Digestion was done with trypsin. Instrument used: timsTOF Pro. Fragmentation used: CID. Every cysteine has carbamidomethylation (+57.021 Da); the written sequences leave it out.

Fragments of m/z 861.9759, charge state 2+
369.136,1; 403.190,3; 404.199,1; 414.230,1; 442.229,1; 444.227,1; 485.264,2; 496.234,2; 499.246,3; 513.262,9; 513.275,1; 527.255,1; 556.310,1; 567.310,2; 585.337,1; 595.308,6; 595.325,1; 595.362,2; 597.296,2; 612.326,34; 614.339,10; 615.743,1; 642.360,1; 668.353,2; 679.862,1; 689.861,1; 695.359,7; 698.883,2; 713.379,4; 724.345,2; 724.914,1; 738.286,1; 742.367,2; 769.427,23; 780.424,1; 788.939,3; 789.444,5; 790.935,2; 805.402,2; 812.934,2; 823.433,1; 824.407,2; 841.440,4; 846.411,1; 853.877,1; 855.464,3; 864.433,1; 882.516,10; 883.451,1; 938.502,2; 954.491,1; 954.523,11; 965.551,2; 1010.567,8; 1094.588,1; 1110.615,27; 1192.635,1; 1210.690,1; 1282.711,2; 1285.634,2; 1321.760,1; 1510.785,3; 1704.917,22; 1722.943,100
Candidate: VLDNAVTQIRPLQQQ (99%)
Mods: none
Molecular formula: C74H127N23O24
Calculated mass: 1721.9424 Da
Precursor mass error: -3.0 ppm
Share of listed intensity explained: 76%
Bonds covered: 11 of 14
Residues the ladder does not order: V1-L2, D3-N4, P11-L12
Peak identities:
369.136,1 unknown; 403.190,3 y3; 404.199,1 unknown; 414.230,1 a4; 442.229,1 b4; 444.227,1 unknown; 485.264,2 unknown; 496.234,2 b5-NH3; 499.246,3 y4-NH3; 513.262,9 b5; 513.275,1 unknown; 527.255,1 unknown; 556.310,1 y9++; 567.310,2 unknown; 585.337,1 unknown; 595.308,6 b6-NH3; 595.325,1 b11-H2O++; 595.362,2 unknown; 597.296,2 unknown; 612.326,34 b6; 614.339,10 unknown; 615.743,1 unknown; 642.360,1 unknown; 668.353,2 unknown; 679.862,1 unknown; 689.861,1 y12-NH3++; 695.359,7 b7-H2O; 698.883,2 unknown; 713.379,4 b7; 724.345,2 unknown; 724.914,1 b13++; 738.286,1 unknown; 742.367,2 unknown; 769.427,23 y6; 780.424,1 b14-NH3++; 788.939,3 b14++; 789.444,5 b14++ iso1; 790.935,2 unknown; 805.402,2 unknown; 812.934,2 unknown; 823.433,1 b8-H2O; 824.407,2 b8-NH3; 841.440,4 b8; 846.411,1 unknown; 853.877,1 unknown; 855.464,3 unknown; 864.433,1 unknown; 882.516,10 y7; 883.451,1 unknown; 938.502,2 unknown; 954.491,1 unknown; 954.523,11 b9; 965.551,2 unknown; 1010.567,8 y8; 1094.588,1 y9-NH3; 1110.615,27 b10; 1192.635,1 unknown; 1210.690,1 y10; 1282.711,2 unknown; 1285.634,2 unknown; 1321.760,1 unknown; 1510.785,3 y13; 1704.917,22 unknown; 1722.943,100 prec